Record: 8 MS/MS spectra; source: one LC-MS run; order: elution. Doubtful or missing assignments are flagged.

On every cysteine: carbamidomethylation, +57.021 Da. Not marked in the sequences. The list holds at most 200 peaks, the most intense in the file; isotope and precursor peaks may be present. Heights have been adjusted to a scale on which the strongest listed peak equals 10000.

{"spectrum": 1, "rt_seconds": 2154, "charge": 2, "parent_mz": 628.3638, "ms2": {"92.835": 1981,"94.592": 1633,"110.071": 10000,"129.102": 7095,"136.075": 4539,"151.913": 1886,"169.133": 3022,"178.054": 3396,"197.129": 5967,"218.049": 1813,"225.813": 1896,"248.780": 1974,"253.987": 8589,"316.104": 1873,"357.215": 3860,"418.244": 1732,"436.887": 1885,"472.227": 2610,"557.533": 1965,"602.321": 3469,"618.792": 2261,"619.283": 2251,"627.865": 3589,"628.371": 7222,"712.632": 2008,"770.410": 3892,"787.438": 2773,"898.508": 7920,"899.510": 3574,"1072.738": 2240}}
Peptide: SRLSSAPAKPVAA with an M+1 precursor - toss-up
Ion assignments:
b9+ 898.508
prec++ M+1 628.371
b8+ 770.410
y4+ 357.215
prec++ 627.865
b9+ M+1 899.510
b6+ 602.321

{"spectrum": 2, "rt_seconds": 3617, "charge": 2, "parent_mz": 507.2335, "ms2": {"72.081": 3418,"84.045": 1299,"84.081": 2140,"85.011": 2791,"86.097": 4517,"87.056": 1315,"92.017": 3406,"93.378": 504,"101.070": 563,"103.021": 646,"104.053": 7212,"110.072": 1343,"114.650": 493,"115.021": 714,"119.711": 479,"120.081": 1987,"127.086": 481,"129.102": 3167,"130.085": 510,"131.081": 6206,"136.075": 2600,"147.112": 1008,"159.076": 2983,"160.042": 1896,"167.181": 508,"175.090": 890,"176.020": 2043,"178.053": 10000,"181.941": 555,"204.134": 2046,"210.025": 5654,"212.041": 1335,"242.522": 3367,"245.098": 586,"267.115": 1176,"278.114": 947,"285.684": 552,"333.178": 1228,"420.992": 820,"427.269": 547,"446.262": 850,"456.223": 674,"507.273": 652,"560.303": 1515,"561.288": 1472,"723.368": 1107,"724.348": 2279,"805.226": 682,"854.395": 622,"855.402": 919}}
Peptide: SAMYN[Deamidated]LEGK - very likely
Molecular formula: C43H68N10O16S; Error: -1.1 ppm; Intensity explained: 43%; Cleavages seen: 7 of 8
Ion assignments:
imm M 104.053
a2+ 131.081
imm L/I 86.097
y1-H2O+ 129.102
b2+ 159.076
imm Y 136.075
y6+ 724.348
imm K-NH3 84.081
y2+ 204.134
y5+ 561.288
imm E-H2O 84.045
y3+ 333.178
y1+ 147.112
y7+ 855.402
y4+ 446.262
y1-NH3+ 130.085

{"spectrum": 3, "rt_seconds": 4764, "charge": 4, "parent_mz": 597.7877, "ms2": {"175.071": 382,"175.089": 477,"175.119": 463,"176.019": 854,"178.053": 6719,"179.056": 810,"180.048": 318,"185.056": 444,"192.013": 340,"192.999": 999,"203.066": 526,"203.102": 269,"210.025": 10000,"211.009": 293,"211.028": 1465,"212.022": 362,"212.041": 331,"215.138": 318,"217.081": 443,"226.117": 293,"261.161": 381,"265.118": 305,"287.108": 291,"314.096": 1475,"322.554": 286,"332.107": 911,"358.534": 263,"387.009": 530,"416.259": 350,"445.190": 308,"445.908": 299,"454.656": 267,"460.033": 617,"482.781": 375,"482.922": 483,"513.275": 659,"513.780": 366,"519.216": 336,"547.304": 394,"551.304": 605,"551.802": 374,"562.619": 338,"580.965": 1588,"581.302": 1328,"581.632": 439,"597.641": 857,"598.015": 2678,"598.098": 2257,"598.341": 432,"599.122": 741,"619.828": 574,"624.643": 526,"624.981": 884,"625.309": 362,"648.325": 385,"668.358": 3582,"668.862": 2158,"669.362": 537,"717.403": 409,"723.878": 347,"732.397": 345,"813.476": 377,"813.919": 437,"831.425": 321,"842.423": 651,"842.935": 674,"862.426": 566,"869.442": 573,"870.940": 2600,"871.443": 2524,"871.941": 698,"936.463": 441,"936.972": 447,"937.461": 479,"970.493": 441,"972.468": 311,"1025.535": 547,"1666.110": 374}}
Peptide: DSEIAMGGYQPHHLSHRQPAR with an M+1 precursor - toss-up
Ion assignments:
y11++ 668.358
y15++ 870.940
y15++ M+1 871.443
y11++ M+1 668.862
y15+++ 580.965
b3-H2O+ 314.096
y15+++ M+1 581.302
b3+ 332.107
y16+++ M+1 624.981
y15++ M+2 871.941
y14++ 842.423
y9++ 551.304
y10++ 619.828
y15-NH3++ 862.426
y11++ M+2 669.362
b2+ 203.066
y16+++ 624.643
y1+ 175.119
y16++ M+1 936.972
b2-H2O+ 185.056
y16++ 936.463
y15+++ M+2 581.632
y13++ 813.919
y17+++ 648.325
a2+ 175.071
y8++ 482.781
y9++ M+1 551.802
y12-NH3++ 723.878
y12++ 732.397
b4+ 445.190
y11+++ 445.908

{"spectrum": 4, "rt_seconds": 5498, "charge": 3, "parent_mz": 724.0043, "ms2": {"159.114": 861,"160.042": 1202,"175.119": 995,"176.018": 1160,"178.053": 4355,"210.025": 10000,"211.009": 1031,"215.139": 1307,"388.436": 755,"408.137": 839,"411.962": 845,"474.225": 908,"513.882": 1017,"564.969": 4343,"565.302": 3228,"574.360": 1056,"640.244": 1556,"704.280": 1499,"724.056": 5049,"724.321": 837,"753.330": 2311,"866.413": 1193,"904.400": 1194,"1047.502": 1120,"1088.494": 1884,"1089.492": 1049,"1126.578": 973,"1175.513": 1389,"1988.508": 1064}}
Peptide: CHGIDGILQSPSTVDDDSPR with an M+1 precursor - very likely
Molecular formula: C88H141N27O35S; Intensity explained: 25%; Cleavages seen: 9 of 19
Ion assignments:
b7+ 753.330
y10+ 1088.494
b6+ 640.244
y6+ 704.280
y11+ 1175.513
y8+ 904.400
b8+ 866.413
y10+ M+1 1089.492
y1+ 175.119
y4+ 474.225

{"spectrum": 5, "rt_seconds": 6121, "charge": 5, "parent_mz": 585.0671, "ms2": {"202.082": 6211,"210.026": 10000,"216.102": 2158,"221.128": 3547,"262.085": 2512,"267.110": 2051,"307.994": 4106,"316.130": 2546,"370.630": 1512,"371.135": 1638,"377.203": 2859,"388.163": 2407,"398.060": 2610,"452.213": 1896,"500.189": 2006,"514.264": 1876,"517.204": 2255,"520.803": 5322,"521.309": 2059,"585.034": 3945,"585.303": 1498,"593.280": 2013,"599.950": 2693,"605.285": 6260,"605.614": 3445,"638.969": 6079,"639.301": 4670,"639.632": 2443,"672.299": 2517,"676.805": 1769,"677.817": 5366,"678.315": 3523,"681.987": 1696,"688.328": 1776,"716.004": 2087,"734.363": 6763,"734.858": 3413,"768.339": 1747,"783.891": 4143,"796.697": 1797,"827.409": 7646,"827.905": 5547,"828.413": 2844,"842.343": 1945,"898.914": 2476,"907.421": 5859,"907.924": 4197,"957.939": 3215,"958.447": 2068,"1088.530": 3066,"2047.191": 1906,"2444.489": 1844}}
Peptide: SNWEAGNTFTCSVLHEGLHNH[Oxidation]HTEK - long shot; alternatively SNWEAGNTFTCSVLHEGLH[Oxidation]NHHTEK - long shot
The doubt is over which residue is modified.
Ion assignments for the first candidate:
y14++ 827.409
y12++ 734.363
y15+++ 605.285
b2+ 202.082
y16+++ 638.969
y15++ 907.421
y14++ M+1 827.905
y11++ 677.817
y16+++ M+1 639.301
y15++ M+1 907.924
y13++ 783.891
y11++ M+1 678.315
y15+++ M+1 605.614
y16++ 957.939
y9+ 1088.530
y3+ 377.203
y14++ M+2 828.413
WE internal 316.130
TC internal 262.085
y15-NH3++ 898.914
y16+++ M+2 639.632
b3+ 388.163
b4+ 517.204
y16++ M+1 958.447
HE internal 267.110
b8-H2O+ 842.343
y11+++ 452.213
y4+ 514.264
b3-NH3+ 371.135

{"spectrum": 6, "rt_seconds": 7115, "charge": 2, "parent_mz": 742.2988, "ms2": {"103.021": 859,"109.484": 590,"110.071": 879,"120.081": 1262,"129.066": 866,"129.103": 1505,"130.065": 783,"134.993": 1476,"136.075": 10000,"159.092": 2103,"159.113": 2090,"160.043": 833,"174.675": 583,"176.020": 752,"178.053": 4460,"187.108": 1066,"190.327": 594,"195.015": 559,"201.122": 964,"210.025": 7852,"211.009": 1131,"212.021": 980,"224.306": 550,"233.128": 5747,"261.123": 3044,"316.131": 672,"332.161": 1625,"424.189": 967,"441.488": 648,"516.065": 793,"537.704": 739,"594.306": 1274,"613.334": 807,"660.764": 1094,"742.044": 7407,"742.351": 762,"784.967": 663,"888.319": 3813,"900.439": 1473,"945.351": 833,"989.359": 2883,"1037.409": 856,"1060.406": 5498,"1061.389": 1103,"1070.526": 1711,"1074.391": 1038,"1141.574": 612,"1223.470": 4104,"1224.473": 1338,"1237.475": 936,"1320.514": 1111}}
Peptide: YPYATPEDYDLD with a sodium ion in place of a proton (+21.982 Da); the site is not settled - very likely
Protein match: NAD(P)H-quinone oxidoreductase subunit L, chloroplastic (ndhL, Q9CAC5); Position in protein: 180-191; Protein's organism: Arabidopsis thaliana
Ion assignments:
imm Y 136.075
a2+ 233.128
y9+ 1060.406
y10+ 1223.470
y7+ 888.319
b2+ 261.123
y8+ 989.359
PYA internal 332.161
y10+ M+1 1224.473
y11+ 1320.514
b3+ 424.189
b10+ 1237.475

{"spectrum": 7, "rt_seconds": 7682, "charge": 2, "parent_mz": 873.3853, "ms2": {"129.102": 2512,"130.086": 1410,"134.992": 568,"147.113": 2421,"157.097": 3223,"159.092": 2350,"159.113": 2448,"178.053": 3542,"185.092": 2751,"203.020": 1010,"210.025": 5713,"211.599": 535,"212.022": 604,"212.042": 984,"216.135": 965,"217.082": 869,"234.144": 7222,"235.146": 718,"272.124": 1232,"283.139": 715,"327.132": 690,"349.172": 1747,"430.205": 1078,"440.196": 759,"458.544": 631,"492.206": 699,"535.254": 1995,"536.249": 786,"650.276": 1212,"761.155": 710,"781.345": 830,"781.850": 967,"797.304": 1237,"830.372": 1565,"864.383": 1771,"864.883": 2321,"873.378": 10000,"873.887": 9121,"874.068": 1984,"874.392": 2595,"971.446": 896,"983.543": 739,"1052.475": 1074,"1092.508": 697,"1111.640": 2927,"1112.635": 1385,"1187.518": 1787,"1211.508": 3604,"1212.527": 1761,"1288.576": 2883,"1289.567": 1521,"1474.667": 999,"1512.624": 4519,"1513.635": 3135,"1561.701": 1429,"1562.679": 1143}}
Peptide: SPSWTTDSLVDWDSK, carrying a sodium ion in place of a proton (+21.982 Da) at an undetermined site - very likely
Protein match: Beta-D-glucopyranosyl abscisate beta-glucosidase (BGLU18, Q9SE50); Position in protein: 365-379; Protein's organism: Arabidopsis thaliana
Ion assignments:
y2+ 234.144
b13+ 1512.624
b11+ 1211.508
a2+ 157.097
b13+ M+1 1513.635
y11+ 1288.576
b2+ 185.092
y1-H2O+ 129.102
y1+ 147.113
imm W 159.092
prec-NH3++ 864.883
y4+ 535.254
y10+ 1187.518
prec-H2O++ 864.383
y3+ 349.172
y13+ 1561.701
y1-NH3+ 130.086
b7+ 797.304
b3+ 272.124
y5+ 650.276
y12+ 1474.667
y13++ M+1 781.850
y2-H2O+ 216.135
y13++ 781.345
b4-H2O+ 440.196
y2+ M+1 235.146

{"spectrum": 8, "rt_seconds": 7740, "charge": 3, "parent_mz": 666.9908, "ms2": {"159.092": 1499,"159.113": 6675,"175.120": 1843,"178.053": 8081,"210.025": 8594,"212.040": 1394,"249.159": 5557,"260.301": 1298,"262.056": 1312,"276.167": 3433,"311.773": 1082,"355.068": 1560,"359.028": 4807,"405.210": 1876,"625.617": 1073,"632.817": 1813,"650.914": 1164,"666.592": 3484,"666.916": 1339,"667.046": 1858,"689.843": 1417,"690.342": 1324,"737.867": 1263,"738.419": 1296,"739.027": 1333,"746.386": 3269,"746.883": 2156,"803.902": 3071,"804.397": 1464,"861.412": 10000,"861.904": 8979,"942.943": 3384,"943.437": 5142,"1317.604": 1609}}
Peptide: LYDDLNAGFRALEDETR with an M+1 precursor - near certain
Molecular formula: C86H132N24O31; Intensity explained: 45%; Cleavages seen: 9 of 16
Ion assignments:
y15++ 861.412
a2+ 249.159
y16++ M+1 943.437
y2+ 276.167
y16++ 942.943
y13++ 746.386
y14++ 803.902
y13++ M+1 746.883
y3+ 405.210
y1+ 175.120
y11++ 632.817
y14++ M+1 804.397
y12++ 689.843
y12++ M+1 690.342
y13-NH3++ 737.867

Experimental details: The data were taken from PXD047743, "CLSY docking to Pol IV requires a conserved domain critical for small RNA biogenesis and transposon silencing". The sample originates from Arabidopsis thaliana. Immunoprecipitation and mass spectrometry of Pol IV complexes from Arabidopsis flowers. NRPD1-3xFLAG variants (wild type, CYC to AAA, YPMF to AAAA) were expressed in nrpd1-3 mutants to test association with CLSY proteins. Non-transgenic wild type controls were used for CLSY IPs. Experimental condition: material: flowers, immunoprecipitated. Peptides were generated by digestion with trypsin. Data were collected on Q Exactive.